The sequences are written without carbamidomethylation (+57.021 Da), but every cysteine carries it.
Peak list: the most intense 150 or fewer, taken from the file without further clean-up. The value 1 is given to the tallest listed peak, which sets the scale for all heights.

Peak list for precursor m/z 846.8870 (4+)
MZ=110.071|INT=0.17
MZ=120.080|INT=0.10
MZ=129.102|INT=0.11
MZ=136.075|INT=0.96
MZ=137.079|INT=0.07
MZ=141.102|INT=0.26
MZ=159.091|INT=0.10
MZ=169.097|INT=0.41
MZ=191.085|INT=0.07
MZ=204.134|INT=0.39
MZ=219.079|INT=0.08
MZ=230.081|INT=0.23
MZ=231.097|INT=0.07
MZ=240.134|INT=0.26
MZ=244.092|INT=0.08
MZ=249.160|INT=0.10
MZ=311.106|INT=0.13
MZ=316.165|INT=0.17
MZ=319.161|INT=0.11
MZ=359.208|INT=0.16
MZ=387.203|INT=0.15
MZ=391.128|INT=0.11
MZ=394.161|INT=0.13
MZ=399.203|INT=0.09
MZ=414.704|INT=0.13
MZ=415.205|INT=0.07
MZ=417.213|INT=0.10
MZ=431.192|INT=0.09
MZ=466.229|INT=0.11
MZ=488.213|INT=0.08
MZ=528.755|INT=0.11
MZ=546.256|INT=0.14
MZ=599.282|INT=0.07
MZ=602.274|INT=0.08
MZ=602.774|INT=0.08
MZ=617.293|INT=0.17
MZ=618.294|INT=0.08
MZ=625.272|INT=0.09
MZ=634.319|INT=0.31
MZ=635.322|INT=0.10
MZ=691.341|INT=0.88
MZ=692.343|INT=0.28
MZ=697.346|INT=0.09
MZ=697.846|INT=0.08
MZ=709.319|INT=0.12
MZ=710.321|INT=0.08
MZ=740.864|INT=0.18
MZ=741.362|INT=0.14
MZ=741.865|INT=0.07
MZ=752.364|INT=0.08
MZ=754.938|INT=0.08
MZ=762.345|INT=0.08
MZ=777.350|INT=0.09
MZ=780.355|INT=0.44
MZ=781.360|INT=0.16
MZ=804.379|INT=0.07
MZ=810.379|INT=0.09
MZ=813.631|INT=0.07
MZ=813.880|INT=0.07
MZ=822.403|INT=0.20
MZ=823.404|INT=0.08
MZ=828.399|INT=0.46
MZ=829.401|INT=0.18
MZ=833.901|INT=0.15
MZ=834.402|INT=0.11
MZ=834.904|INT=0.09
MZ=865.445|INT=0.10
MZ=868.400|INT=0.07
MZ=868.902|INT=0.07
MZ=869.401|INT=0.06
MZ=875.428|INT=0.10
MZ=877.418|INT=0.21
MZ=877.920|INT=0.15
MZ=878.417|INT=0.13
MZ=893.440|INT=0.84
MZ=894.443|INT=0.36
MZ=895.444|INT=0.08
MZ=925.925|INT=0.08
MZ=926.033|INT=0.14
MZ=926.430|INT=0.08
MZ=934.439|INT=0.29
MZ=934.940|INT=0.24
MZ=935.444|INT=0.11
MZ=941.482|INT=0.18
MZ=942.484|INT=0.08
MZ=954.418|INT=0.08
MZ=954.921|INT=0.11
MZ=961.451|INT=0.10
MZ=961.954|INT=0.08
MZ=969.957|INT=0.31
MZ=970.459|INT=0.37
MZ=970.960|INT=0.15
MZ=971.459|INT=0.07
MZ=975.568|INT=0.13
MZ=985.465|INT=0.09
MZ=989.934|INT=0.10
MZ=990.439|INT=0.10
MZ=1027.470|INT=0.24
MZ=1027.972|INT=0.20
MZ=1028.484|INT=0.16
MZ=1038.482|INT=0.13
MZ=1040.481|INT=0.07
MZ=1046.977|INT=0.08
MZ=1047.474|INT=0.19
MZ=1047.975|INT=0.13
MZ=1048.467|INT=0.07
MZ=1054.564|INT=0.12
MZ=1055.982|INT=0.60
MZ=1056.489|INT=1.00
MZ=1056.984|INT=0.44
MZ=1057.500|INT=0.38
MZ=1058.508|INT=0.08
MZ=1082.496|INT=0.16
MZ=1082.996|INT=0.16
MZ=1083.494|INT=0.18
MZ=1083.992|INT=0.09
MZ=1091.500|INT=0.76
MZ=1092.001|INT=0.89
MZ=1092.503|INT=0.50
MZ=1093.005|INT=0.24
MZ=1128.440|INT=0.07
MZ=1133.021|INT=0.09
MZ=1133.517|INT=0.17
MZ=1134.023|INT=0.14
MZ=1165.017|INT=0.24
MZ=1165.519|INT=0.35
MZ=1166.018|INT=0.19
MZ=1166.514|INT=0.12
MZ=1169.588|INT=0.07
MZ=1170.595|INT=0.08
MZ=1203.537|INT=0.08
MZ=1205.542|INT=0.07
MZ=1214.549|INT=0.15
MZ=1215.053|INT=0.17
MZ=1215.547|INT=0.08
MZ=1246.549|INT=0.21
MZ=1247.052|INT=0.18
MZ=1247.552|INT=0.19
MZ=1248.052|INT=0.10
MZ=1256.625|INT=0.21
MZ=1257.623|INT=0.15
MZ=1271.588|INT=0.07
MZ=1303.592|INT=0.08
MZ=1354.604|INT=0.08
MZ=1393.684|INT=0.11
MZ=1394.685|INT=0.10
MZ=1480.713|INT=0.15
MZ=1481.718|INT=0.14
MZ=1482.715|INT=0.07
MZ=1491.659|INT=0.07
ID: APAFTEYLYM(ox)AGDANSWSHSDILHGPAFDGK
Probability correct: 0.98
PTMs: oxidation on M10
Molecular formula: C153H214N38O48S
Precursor error: -0.1 ppm
Matched intensity: 86%
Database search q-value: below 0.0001
Residues whose order the peaks leave open: A1-P2, T5-E6, P26-A27, G30-K31
What each peak is:
m/z 1056.489: y20^2+ iso1
m/z 136.075: immonium Y
m/z 1092.001: y21^2+ iso1
m/z 691.341: y7
m/z 893.440: b8
m/z 1091.500: y21^2+
m/z 1055.982: y20^2+
m/z 1092.503: y21^2+ iso2
m/z 828.399: y8
m/z 1056.984: y20^2+ iso2
m/z 780.355: b7
m/z 169.097: b2
m/z 204.134: y2
m/z 970.459: y18^2+ iso1
m/z 894.443: b8 iso1
m/z 1165.519: y22^2+ iso1
m/z 969.957: y18^2+
m/z 634.319: y6
m/z 934.439: y17^2+
m/z 692.343: y7 iso1
m/z 141.102: a2
m/z 240.134: b3
m/z 1027.470: y19^2+
m/z 1093.005: y21^2+ iso3
m/z 934.940: y17^2+ iso1
m/z 1165.017: y22^2+
m/z 877.418: y16^2+
m/z 1256.625: y12
m/z 1246.549: y23^2+
m/z 1027.972: y19^2+ iso1
m/z 1047.474: y20-17^2+
m/z 1166.018: y22^2+ iso2
m/z 1247.552: y23^2+ iso2
m/z 740.864: y14^2+
m/z 829.401: y8 iso1
m/z 1083.494: y21-18^2+ iso2
m/z 941.482: y9
m/z 1247.052: y23^2+ iso1
m/z 110.071: immonium H
m/z 316.165: int(PAF)
m/z 617.293: b6
m/z 1133.517: y22-64^2+ iso1
m/z 1215.053: y23-64^2+ iso1
m/z 359.208: a4
m/z 1082.996: y21-18^2+ iso1
m/z 781.360: b7 iso1
m/z 1082.496: y21-18^2+
m/z 877.920: y16^2+ iso1
m/z 970.960: y18^2+ iso2
m/z 833.901: y15^2+
m/z 1214.549: y23-64^2+
m/z 1257.623: y12 iso1
m/z 1480.713: y14
m/z 387.203: b4
m/z 741.362: y14^2+ iso1
m/z 546.256: int(PAFTE)
m/z 1134.023: y22-64^2+ iso2
m/z 1481.718: y14 iso1
m/z 414.704: y8^2+
m/z 878.417: y16^2+ iso2
m/z 311.106: int(YM(ox))
m/z 1038.482: b9-18
m/z 394.161: int(TEY)
m/z 1047.975: y20-17^2+ iso1
m/z 709.319: int(PAFTEY)
m/z 1054.564: y10
m/z 1166.514: y22^2+ iso3
m/z 935.444: y17^2+ iso2
m/z 834.402: y15^2+ iso1
m/z 129.102: y1-18
m/z 391.128: int(M(ox)AGD)
m/z 319.161: y3
m/z 466.229: y4
m/z 1393.684: y13
m/z 1248.052: y23^2+ iso3
m/z 961.451: y18-17^2+
m/z 159.091: immonium W
m/z 417.213: int(PAFT)
m/z 875.428: b8-18
m/z 1394.685: y13 iso1
m/z 120.080: immonium F
m/z 865.445: a8
m/z 635.322: y6 iso1
m/z 697.346: y13^2+
m/z 834.904: y15^2+ iso2
m/z 431.192: int(PAFD)
m/z 1083.992: y21-18^2+ iso3
m/z 1133.021: y22-64^2+
m/z 926.430: y17-17^2+ iso1
m/z 925.925: y17-17^2+
m/z 244.092: int(AGD)
m/z 1215.547: y23-64^2+ iso2
m/z 762.345: b7-18
m/z 961.954: y18-17^2+ iso1
m/z 697.846: y13^2+ iso1
m/z 488.213: int(PAFDG)
m/z 895.444: b8 iso2
m/z 942.484: y9 iso1
m/z 219.079: int(M(ox)A)
m/z 1203.537: b10
m/z 1170.595: y11 iso1
m/z 618.294: b6 iso1
m/z 710.321: int(PAFTEY) iso1
m/z 752.364: a7
m/z 1046.977: y20-18^2+
m/z 137.079: immonium Y iso1
m/z 741.865: y14^2+ iso2
m/z 1169.588: y11
m/z 1482.715: y14 iso2
m/z 415.205: y8^2+ iso1
m/z 599.282: b6-18
m/z 971.459: y18^2+ iso3
m/z 191.085: int(M(ox)A-28)
m/z 231.097: int(TE)

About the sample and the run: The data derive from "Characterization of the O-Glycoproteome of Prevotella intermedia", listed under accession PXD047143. Sample organism: Prevotella intermedia ATCC 25611 = DSM 20706. The sample: strain: ATCC 25611. Proteolysis was carried out with trypsin. Acquisition instrument: Orbitrap Fusion Lumos.